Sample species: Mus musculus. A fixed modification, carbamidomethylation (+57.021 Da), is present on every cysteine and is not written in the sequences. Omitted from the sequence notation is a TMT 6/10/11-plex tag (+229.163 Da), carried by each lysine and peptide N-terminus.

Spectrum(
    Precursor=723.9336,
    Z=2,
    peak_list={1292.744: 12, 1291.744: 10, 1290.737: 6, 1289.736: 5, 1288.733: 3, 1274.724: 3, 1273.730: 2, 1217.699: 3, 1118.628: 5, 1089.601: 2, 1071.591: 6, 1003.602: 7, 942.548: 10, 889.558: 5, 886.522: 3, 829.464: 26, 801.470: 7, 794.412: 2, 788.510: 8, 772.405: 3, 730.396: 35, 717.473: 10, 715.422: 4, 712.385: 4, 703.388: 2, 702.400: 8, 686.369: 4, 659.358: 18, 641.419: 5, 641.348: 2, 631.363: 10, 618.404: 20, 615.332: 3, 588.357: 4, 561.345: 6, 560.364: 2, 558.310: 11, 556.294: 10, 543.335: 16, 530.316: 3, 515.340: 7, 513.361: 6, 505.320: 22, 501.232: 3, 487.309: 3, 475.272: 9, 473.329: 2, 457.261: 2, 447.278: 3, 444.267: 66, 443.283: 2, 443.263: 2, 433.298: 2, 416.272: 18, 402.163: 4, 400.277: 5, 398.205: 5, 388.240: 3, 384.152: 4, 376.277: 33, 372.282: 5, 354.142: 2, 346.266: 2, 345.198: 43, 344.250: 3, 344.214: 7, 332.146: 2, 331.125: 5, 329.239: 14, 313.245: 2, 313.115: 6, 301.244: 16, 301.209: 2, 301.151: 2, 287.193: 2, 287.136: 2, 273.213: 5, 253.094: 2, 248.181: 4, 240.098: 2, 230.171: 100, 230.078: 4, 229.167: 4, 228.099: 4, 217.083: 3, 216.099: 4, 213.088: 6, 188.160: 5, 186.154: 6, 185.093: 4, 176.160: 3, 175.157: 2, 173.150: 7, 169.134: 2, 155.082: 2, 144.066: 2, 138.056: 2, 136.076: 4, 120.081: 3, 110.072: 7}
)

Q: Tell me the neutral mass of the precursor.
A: First m/z − 1.00728, then × 2: 1445.853 Da.

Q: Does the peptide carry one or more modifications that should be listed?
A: Yes, the peptide bears deamidation on N2.

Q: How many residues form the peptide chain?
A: Number of residues: 9.

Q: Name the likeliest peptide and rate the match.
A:
#1 VN[+0.9840]NTAVIEK: 0.98

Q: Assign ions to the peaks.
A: y1+ at 376.277; y2+ at 505.320; y3+ at 618.404; y4+ at 717.473; y5+ at 788.510; y6+ at 889.558; y7+ at 1003.602; y8+ at 1118.628; b1+ at 329.239; b2+ at 444.267; b3+ at 558.310; b4+ at 659.358; b5+ at 730.396; b6+ at 829.464; b7+ at 942.548; b8+ at 1071.591; y2-H2O+ at 487.309; b4-H2O+ at 641.348; b5-H2O+ at 712.385; a1+ at 301.244; a2+ at 416.272; a3+ at 530.316; a4+ at 631.363; a5+ at 702.400; a6+ at 801.470; precursor-NH3++ at 715.422; internal-NT at 216.099; internal-N[+0.9840]N at 230.078; internal-NTA at 287.136; internal-N[+0.9840]NT-H2O at 313.115; internal-N[+0.9840]NT at 331.125; internal-N[+0.9840]NTA at 402.163; tag ion at 230.171

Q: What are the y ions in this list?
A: y1, y2, y3, y4, y5, y6, y7 and y8.

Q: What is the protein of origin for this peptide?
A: Transmembrane protein 245 (Tmem245, B1AZA5), residues 547 to 555.